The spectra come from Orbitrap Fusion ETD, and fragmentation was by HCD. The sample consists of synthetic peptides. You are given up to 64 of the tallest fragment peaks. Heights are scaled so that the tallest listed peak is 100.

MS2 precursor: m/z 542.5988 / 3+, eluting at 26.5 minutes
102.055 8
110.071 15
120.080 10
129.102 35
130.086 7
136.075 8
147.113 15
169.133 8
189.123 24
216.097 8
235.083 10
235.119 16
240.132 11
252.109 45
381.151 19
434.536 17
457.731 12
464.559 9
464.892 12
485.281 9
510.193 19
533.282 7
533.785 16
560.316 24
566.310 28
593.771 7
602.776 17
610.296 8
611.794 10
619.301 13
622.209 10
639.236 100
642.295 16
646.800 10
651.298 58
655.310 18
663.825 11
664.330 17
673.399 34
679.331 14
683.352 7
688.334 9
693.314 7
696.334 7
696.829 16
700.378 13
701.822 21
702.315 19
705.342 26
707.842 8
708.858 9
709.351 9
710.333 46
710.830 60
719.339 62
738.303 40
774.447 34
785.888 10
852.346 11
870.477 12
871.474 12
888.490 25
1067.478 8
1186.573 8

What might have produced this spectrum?
NHEEEVNTLRSQLG [almost certain, 99%]

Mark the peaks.
ion	m/z
imm(E)	102.055
imm(H)	110.071
y2+	189.123
int(NT)	216.097
b2-NH3+	235.083
b2+	252.109
b3+	381.151
y9-H2O++	485.281
b4+	510.193
y5+	560.316
b10++	611.794
b5-NH3+	622.209
b5+	639.236
b11-NH3++	646.800
b11++	655.310
y6+	673.399
y12-NH3++	679.331
b12-H2O++	710.333
b12-NH3++	710.830
b12++	719.339
b6+	738.303
y7+	774.447
b7+	852.346
y8-H2O+	870.477
y8-H2O+ isotope	871.474
y8+	888.490

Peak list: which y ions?
y2, y5, y6, y7 and y8.

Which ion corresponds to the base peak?
You are looking at b5+ at m/z 639.236, which corresponds to the first 5 residues (NHEEE), charge 1+.